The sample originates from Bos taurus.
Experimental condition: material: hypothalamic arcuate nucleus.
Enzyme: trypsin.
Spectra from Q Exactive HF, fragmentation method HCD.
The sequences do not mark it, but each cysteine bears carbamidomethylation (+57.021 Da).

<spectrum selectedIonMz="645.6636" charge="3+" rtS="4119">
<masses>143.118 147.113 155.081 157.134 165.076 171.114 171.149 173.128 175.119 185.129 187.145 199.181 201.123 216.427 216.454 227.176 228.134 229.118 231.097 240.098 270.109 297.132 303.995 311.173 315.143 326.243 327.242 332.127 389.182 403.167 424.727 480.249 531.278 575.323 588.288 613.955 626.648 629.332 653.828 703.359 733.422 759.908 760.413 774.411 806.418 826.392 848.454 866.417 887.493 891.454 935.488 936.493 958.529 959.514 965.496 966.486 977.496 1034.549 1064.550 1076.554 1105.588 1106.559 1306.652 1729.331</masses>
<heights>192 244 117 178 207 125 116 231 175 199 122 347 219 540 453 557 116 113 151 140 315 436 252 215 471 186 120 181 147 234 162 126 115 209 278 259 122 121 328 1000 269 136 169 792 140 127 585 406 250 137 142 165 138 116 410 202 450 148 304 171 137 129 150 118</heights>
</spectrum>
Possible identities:
1) GPDFLVTEVEN[+0.9840]GGSLGSKK - very strong, 99%
Modified residues: deamidation on N11
Precursor error: +2.9 ppm
Intensity explained: 28%
Bonds covered: 10 of 18
Annotated peaks: [(147.113, "y1"), (155.081, "b2"), (270.109, "b3"), (424.727, "y9 2+"), (480.249, "y10-H2O 2+"), (629.332, "b6"), (653.828, "y13 2+"), (703.359, "y14 2+"), (733.422, "y8"), (759.908, "y15 2+"), (760.413, "y15 2+ 13C"), (848.454, "y9"), (977.496, "y10"), (1076.554, "y11"), (1306.652, "y13")]